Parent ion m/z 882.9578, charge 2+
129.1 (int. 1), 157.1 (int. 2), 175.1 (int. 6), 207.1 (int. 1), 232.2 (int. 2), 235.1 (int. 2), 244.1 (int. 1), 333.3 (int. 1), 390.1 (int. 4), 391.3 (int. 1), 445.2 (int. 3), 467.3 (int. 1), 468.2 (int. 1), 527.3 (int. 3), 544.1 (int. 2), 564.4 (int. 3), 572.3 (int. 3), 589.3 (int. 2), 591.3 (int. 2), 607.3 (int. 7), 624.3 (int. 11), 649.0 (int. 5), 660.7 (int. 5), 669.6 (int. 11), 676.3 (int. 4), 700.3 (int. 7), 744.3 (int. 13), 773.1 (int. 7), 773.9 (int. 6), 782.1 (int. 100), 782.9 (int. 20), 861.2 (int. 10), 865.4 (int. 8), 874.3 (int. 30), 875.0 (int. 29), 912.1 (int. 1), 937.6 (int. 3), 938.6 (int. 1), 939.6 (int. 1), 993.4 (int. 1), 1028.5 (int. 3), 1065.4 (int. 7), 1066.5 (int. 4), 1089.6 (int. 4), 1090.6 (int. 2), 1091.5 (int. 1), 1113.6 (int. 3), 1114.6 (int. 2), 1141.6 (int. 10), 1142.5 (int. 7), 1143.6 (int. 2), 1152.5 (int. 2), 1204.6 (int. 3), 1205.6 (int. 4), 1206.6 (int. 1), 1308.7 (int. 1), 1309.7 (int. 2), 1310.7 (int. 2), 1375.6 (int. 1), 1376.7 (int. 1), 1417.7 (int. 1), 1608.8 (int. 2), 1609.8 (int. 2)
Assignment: SDQNVRGATVLPHGTGR
Reliability: 0.99
Mods: none; Formula: C72H121N27O25; Monoisotopic mass: 1763.9027 Da; Explained intensity: 55%; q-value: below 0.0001
Identified fragments: y1-18 157.1, y2 232.2, y4 390.1, y4 isotope 391.3, b4 445.2, y6-17 607.3, y6 624.3, b6 700.3, y15-18^2+ 773.1, y15^2+ 782.1, parent-18^2+ 874.3, y9 937.6, y9 isotope 938.6, b10 1028.5, y11 1065.4, y11 isotope 1066.5, a11 1113.6, b11 1141.6, b11 isotope 1142.5, y12-17 1204.6

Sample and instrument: The proteins were cleaved with trypsin. Note that the data were acquired on Orbitrap Fusion with HCD fragmentation. Low-resolution MS/MS; allow 0.5 m/z on fragment masses.